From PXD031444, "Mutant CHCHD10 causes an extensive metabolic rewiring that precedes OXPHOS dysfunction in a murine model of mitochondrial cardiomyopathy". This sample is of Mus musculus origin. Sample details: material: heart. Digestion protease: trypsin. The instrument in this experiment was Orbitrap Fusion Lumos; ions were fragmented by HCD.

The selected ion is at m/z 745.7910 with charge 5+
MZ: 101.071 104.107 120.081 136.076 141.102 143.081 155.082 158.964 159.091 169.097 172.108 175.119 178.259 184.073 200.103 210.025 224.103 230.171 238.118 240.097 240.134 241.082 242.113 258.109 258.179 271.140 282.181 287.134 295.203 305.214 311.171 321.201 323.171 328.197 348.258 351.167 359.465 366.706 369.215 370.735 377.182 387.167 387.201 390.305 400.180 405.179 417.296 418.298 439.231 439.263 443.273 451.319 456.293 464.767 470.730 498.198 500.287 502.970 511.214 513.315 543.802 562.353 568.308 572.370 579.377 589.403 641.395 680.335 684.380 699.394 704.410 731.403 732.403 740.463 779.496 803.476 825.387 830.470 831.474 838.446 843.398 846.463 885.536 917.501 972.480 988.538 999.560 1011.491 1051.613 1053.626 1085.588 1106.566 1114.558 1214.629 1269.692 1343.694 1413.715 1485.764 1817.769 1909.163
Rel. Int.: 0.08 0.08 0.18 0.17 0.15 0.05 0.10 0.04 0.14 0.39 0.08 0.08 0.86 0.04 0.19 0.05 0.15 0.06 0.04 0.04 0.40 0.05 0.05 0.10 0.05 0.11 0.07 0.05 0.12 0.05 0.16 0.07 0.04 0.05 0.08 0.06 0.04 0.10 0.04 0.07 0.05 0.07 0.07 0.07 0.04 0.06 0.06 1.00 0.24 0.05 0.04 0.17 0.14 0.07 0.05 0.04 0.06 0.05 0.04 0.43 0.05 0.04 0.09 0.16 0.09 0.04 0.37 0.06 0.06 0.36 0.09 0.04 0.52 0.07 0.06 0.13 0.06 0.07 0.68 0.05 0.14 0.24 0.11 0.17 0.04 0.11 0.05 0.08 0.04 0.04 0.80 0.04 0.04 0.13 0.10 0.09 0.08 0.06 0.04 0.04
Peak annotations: y1 +R (175.119), y4 +PLA (456.293), y5 +G (513.315), y6 +W (699.394), y7 +F (846.463), y8 +A (917.501), y9 +A (988.538), y10 +P (1085.588), y11 +E (1214.629), y13 +AQ (1413.715), b1 +(tmtpro)-L (418.298), b3 +PG (572.370), b4 +C(cam) (732.403), b5 +V (831.474), b7 +PA (999.560), b10 +AAQ (1269.692), y4-17 (439.263), a1 (390.305), a4 (704.410), a5 (803.476), int. PA-28 (141.102), int. AA (143.081), int. PG (155.082), int. PA (169.097), int. AQ-28 (172.108), int. AQ (200.103), int. PGS-18 (224.103), int. QE-18 (240.097), int. PAA (240.134), int. PGS (242.113), int. QE (258.109), int. AAQ (271.140), int. PAL (282.181), int. SAQ (287.134), int. PAAA (311.171), int. PALS (369.215), int. PAAF (387.201), int. AAQE (400.180), int. PGSY (405.179), int. PAAAQ (439.231), int. PALSAQ (568.308), imm Q (101.071), imm F (120.081), imm Y (136.076), imm W (159.091), tag ion (305.214)
Sequence: (tmtpro)-LPGC(cam)VPAAAQPGSYPALSAQAAQEPAAFWGPLAR, probable
Mods: a TMTpro tag on the N-terminus and carbamidomethylation on C4; Mass error: +0.8 ppm; Backbone bonds with an ion: 16 of 33; Protein match: Acetyl-coenzyme A synthetase 2-like, mitochondrial (Acss1, Q99NB1); Species: Mus musculus; Measured neutral mass: 3723.919 Da; Order not fixed by the main ion series: P2-G3, P6-A7, A8-Q10, P11-A21, A22-Q23, P31-A33